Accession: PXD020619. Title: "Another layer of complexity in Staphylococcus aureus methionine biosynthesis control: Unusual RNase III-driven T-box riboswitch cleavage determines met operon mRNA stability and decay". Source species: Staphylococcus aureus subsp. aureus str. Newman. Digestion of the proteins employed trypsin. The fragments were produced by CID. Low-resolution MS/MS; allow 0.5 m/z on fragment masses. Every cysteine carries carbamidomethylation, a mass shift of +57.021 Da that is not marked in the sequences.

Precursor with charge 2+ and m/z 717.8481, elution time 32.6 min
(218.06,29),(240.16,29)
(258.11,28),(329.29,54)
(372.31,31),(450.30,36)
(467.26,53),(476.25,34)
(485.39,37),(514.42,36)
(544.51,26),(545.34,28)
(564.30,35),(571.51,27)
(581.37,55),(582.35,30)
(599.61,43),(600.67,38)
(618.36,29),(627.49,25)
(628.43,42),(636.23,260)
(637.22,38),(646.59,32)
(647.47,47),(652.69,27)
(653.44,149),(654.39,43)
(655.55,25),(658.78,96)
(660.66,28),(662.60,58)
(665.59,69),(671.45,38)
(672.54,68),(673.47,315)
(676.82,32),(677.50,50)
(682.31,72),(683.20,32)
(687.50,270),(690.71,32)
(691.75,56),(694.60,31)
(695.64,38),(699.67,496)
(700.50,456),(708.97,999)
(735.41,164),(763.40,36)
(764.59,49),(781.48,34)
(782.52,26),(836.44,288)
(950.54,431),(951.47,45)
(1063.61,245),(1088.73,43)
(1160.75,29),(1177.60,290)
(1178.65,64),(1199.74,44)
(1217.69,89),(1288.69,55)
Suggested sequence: EKNLNTVCEEAK
Posterior probability: 99%
Mods: only the fixed ones; Calculated mass: 1433.6820 Da; Protein: Lipoyl synthase (lipA, A6QFD6); Protein positions: 34-45; Observed mass: 1433.682 Da; Order taken from the database: A11-K12
Annotation: 708.97 p-H2O++; 950.54 y8+; 1177.60 y10+; 836.44 y7+; 636.23 y5+; 1063.61 y9+; 735.41 y6+; 653.44 y11++; 1217.69 b10+; 1178.65 y10+ iso1; 581.37 b5-H2O+; 329.29 y3-H2O+; 951.47 y8+ iso1; 1088.73 b9+; 637.22 y5+ iso1; 485.39 b4+; 781.48 b7-H2O+; 476.25 y4+; 372.31 b3+; 240.16 b2-H2O+; 618.36 y5-H2O+; 258.11 b2+; 571.51 a5+